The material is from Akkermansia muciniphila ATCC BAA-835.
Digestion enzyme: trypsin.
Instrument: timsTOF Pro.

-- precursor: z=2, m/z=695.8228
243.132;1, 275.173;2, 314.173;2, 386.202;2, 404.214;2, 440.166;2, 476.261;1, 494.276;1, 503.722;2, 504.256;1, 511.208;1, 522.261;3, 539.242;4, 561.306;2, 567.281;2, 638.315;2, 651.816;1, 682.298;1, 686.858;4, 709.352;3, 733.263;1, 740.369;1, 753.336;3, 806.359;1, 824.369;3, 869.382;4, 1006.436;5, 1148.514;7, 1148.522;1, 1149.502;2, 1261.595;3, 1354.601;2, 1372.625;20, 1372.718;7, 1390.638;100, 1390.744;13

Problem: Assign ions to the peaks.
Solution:
275.173 y2
404.214 y3
567.281 y4
638.315 y5
709.352 y6
869.382 y7
1006.436 y8
503.722 y8++
539.242 y9++
1148.514 y10
1261.595 y11
243.132 b2
314.173 b3
522.261 b5
682.298 b6
753.336 b7
824.369 b8
386.202 y3-H2O
504.256 b5-H2O
806.359 b8-H2O
1390.638 precursor

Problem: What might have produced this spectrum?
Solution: EIAAHC(cam)AAYEQK
Estimated confidence: 99%
Next best: none

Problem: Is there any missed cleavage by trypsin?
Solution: Zero.

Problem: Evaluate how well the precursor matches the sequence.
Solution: Calculation gives m/z 695.8246, hence an error of -2.6 ppm.